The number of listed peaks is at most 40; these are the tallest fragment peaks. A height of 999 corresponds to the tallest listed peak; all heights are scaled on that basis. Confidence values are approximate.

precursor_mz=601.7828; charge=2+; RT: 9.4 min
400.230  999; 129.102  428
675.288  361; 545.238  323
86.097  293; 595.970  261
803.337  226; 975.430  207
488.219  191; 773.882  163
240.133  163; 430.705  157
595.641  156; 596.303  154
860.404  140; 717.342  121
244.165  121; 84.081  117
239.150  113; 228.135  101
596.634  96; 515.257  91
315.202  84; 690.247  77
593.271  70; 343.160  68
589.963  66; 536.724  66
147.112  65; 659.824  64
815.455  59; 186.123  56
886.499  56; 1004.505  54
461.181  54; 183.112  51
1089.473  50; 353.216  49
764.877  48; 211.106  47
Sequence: INDGKC(+57.02)DPAGR, secure
Modifications: carbamidomethylation on C6
Formula: C47H79N17O18S
Calculated monoisotopic mass: 1201.5510 Da
Mass error: +0.1 ppm
Cleavages seen: 6 of 10
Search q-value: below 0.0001
Observed mass: 1201.551 Da
Stretches of unproven order: G4-K5, P8-R11
Identified fragments: 400.230 is y4, 515.257 is y5, 675.288 is y6, 860.404 is y8, 430.705 is y8++, 975.430 is y9, 488.219 is y9++, 1089.473 is y10, 545.238 is y10++, 228.135 is b2, 343.160 is b3, 803.337 is b7, 536.724 is y10-NH3++, 211.106 is b2-NH3, 593.271 is precursor-NH3++, 186.123 is GK internal, 461.181 is DGKC(+57.02) internal, 84.081 is imm(K-NH3), 86.097 is imm(L/I)

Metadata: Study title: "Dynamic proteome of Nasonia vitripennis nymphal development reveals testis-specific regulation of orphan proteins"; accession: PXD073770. The sample originates from Nasonia vitripennis. Digestion: trypsin. Recorded on Q Exactive HF.